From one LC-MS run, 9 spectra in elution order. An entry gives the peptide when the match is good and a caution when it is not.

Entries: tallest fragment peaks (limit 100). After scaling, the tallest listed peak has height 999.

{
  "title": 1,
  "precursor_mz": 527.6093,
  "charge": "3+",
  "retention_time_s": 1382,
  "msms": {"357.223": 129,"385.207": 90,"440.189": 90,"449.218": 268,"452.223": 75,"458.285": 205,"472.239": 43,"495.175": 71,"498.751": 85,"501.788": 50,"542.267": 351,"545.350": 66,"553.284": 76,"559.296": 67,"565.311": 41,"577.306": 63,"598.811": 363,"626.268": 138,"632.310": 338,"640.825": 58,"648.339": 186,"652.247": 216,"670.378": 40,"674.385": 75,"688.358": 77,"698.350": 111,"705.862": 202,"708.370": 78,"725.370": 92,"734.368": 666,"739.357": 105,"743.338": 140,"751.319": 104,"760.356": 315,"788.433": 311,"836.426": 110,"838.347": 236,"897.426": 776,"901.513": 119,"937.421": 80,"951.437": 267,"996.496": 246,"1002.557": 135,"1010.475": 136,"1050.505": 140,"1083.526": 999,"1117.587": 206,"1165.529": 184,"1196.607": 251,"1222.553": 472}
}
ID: unknown
Observed mass: 1579.806 Da

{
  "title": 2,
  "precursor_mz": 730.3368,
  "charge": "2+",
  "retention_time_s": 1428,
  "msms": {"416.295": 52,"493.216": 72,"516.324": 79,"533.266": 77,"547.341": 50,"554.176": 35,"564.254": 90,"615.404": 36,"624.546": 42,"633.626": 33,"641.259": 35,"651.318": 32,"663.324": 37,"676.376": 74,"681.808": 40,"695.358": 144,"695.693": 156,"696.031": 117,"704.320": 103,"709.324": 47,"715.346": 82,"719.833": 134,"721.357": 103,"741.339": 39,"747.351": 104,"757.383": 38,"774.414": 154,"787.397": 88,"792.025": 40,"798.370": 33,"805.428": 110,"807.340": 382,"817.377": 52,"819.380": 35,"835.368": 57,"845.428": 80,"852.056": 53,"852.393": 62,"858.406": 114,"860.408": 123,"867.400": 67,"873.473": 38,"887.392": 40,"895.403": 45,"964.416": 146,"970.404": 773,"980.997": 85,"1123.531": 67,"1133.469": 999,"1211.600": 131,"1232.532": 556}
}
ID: INVYYNEASC[+57.0215]GR[+14.0157] (probable, 85%); another sequence or form (unlikely, 15%)
Theoretical neutral mass: 1458.6562 Da
Precursor mass error: +2.0 ppm
Observed mass: 1458.659 Da
Stretches of unproven order: I1-N2, N6-E7, S9-R12
Ion assignments: 493.216: y4; 564.254: y5; 807.340: y7; 970.404: y8; 1133.469: y9; 1232.532: y10

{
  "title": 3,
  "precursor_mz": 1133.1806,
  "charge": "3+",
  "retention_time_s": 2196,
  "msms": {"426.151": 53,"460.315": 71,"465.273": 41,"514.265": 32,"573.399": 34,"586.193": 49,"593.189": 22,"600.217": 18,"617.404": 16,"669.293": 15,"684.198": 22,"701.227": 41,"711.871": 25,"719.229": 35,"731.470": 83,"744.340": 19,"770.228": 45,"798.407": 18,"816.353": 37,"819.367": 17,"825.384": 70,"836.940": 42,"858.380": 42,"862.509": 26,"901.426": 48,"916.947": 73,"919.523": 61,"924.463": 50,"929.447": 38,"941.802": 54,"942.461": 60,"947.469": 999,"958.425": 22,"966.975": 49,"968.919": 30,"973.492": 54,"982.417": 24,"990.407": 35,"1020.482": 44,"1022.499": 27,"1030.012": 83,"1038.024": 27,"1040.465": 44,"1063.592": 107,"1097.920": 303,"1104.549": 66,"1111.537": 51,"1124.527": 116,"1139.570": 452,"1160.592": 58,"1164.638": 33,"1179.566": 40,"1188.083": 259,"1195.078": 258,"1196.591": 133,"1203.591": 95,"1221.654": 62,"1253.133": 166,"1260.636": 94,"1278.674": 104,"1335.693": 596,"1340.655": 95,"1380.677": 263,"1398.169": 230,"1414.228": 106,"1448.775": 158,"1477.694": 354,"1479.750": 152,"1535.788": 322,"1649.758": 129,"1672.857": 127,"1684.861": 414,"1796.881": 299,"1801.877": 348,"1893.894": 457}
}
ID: EAENC[+57.0215]DC[+57.0215]LQGFQVC[+71.0371]HSLGGGTGSGMGTLLISK (likely, 70%); another sequence or form (unlikely, 30%)
Observed mass: 3396.520 Da
Ion assignments: 460.315: y4; 573.399: y5; 586.193: b5-H2O; 701.227: b6-H2O; 719.229: b6; 731.470: y7; 836.940: y18^2; 862.509: y8; 919.523: y9; 973.492: y20^2; 1063.592: y11; 1139.570: y23^2; 1164.638: y12; 1195.078: y24-NH3^2; 1203.591: y24^2; 1221.654: y13; 1278.674: y14; 1335.693: y15; 1448.775: y16; 1477.694: y28^2; 1535.788: y17; 1672.857: y18

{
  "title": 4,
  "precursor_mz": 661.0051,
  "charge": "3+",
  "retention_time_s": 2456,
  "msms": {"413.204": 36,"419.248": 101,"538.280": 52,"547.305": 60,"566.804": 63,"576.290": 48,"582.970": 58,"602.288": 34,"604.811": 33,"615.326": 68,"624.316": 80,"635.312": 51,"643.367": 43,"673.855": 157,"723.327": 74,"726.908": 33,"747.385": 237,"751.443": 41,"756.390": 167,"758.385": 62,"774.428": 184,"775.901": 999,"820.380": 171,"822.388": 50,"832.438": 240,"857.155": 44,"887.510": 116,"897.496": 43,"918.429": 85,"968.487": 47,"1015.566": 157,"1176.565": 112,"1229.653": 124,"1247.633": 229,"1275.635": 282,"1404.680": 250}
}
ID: ESTLGFVDLLRDD[-18.0106]YVEK (possible, 45%); ESTLGFVDLLRD[-18.0106]DYVEK (unlikely, 35%); ESTLGFVDLLRDDYVE[-18.0106]K (unlikely, 5%); another sequence or form (unlikely, 15%)
Localization is not certain.
Observed mass: 1979.993 Da
Ion assignments (top candidate): 413.204: b4-H2O; 538.280: y4; 566.804: y9^2; 624.316: y10^2; 635.312: b6; 673.855: b12^2; 747.385: y12^2; 775.901: y13^2; 832.438: y14^2; 1247.633: y10

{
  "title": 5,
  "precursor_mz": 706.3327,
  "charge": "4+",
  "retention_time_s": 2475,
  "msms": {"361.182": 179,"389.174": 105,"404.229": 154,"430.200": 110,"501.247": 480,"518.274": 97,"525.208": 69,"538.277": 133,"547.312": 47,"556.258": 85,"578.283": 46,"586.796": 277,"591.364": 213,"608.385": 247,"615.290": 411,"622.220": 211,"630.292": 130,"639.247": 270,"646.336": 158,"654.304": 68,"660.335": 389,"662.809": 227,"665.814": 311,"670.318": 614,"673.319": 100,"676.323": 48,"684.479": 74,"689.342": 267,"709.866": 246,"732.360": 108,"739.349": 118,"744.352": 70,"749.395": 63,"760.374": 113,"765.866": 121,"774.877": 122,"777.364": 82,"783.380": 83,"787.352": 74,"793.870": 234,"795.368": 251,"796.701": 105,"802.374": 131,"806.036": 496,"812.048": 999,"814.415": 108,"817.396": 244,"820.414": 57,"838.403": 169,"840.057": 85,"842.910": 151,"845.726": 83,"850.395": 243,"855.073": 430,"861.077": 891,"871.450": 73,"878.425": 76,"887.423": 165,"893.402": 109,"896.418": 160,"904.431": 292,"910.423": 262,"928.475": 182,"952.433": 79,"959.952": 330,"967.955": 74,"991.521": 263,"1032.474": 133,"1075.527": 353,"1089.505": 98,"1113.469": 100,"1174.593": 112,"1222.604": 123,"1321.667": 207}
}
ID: SGPFGQIFRPDNFVFGQSGAGNNWAK, carrying an aluminium ion in place of three protons (+23.958 Da) at an undetermined site (possible, 40%); another sequence or form (possible, 60%)
Observed mass: 2821.302 Da
Ion assignments: 389.174: b4; 404.229: y3; 501.247: y4-NH3; 518.274: y4; 556.258: b6-H2O; 615.290: y5-NH3; 670.318: b7-NH3; 689.342: y6; 760.374: y7; 793.870: b14^2; 812.048: y22^3; 817.396: y8; 861.077: y23^3; 904.431: y9; 959.952: b17^2; 1032.474: y10; 1089.505: y11

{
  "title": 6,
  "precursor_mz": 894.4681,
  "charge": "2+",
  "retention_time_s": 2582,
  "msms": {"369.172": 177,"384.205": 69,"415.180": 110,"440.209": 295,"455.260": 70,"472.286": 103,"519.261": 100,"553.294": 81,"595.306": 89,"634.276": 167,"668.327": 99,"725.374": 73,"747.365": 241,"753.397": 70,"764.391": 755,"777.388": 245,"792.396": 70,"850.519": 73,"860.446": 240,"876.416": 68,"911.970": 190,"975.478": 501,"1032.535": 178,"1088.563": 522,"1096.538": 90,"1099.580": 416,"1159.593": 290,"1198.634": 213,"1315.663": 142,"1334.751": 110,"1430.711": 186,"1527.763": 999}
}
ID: FLPDK[+27.9949]AIDLIDEAGSR (probable, 90%)
Theoretical neutral mass: 1786.9101 Da
Precursor mass error: +6.4 ppm
Observed mass: 1786.922 Da
Stretches of unproven order: F1-L2, E12-R16
Ion assignments: 519.261: y5; 553.294: internal PDK[+27.9949]AI; 634.276: y6; 668.327: internal PDK[+27.9949]AID; 747.365: y7; 764.391: y14^2; 860.446: y8; 975.478: y9; 1088.563: y10; 1159.593: y11; 1315.663: y12; 1430.711: y13; 1527.763: y14

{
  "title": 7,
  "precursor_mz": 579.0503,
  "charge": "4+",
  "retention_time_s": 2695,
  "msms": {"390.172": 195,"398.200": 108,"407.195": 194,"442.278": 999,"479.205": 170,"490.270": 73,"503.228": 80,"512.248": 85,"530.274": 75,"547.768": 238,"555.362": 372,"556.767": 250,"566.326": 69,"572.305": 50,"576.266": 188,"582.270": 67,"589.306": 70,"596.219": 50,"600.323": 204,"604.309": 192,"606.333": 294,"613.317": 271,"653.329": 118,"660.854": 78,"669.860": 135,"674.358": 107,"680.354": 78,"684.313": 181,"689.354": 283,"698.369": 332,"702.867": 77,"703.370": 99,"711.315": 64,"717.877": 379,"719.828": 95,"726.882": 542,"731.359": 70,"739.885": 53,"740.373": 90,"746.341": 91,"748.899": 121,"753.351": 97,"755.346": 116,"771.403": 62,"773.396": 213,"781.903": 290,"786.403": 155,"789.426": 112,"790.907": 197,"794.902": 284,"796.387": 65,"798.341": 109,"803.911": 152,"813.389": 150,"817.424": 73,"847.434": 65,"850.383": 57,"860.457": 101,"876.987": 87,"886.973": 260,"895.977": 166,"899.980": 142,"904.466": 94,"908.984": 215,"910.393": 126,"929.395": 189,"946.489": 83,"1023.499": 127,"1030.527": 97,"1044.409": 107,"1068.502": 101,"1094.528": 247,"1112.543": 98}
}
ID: SVYEPLQTGLIAIDSM[+15.9949]IPIGR + an aluminium ion in place of three protons (+23.958 Da) (site open) (probable, 90%)
Observed mass: 2312.172 Da
Ion assignments: 442.278: y4; 512.248: y9-H2O^2; 547.768: y10-H2O^2; 555.362: y5; 556.767: y10^2; 576.266: b5; 604.309: y11-H2O^2; 613.317: y11^2; 660.854: y12-H2O^2; 669.860: y12^2; 689.354: b6; 698.369: y13^2; 739.885: y14-H2O^2; 740.373: y14-NH3^2; 748.899: y14^2; 789.426: y7; 803.911: y15-H2O^2; 817.424: b7; 860.457: y16-H2O^2; 908.984: y17-H2O^2; 910.393: y8-H2O; 1023.499: y9-H2O; 1094.528: y10-H2O; 1112.543: y10

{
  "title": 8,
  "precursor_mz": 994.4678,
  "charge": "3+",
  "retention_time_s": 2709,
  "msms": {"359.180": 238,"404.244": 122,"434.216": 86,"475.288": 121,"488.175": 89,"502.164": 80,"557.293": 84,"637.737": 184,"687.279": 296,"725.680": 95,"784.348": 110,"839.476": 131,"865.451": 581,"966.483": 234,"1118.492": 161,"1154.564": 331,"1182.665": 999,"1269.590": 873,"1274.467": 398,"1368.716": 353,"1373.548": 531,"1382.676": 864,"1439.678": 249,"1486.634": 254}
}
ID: NMITGTSQADC[+57.0215]AVLIIDSTTGGFEAGISK + an aluminium ion in place of three protons (+23.958 Da) (site open) (possible, 40%); another sequence or form (possible, 60%)
Observed mass: 2980.382 Da
Ion assignments: 359.180: b3; 404.244: y4; 475.288: y5; 865.451: y9; 966.483: y10; 1154.564: y12; 1269.590: y13; 1274.467: b12; 1373.548: b13; 1382.676: y14; 1486.634: b14

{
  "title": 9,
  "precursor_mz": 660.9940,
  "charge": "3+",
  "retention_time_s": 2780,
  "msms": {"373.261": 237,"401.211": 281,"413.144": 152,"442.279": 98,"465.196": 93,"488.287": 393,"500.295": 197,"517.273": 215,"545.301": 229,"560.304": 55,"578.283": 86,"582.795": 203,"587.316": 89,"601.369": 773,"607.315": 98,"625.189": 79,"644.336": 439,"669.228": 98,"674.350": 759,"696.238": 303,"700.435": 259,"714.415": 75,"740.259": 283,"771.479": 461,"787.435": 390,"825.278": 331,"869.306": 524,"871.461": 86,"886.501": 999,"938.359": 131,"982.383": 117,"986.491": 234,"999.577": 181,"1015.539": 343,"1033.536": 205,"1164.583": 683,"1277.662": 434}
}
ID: GHYTEGAELIDAVLDVVR + an aluminium ion in place of three protons (+23.958 Da) (site open) (probable, 90%)
Observed mass: 1979.960 Da
Ion assignments: 373.261: y3; 488.287: y4; 500.295: y9^2; 601.369: y5; 669.228: b6; 700.435: y6; 740.259: b7; 771.479: y7; 869.306: b8; 886.501: y8; 982.383: b9; 999.577: y9

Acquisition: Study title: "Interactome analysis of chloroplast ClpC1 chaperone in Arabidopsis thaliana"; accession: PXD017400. Sample from Arabidopsis thaliana. Sample conditions: material: rosette leaf, StrepTactin affinity eluate. Protease for the digest: trypsin. For these measurements the instrument was Q Exactive.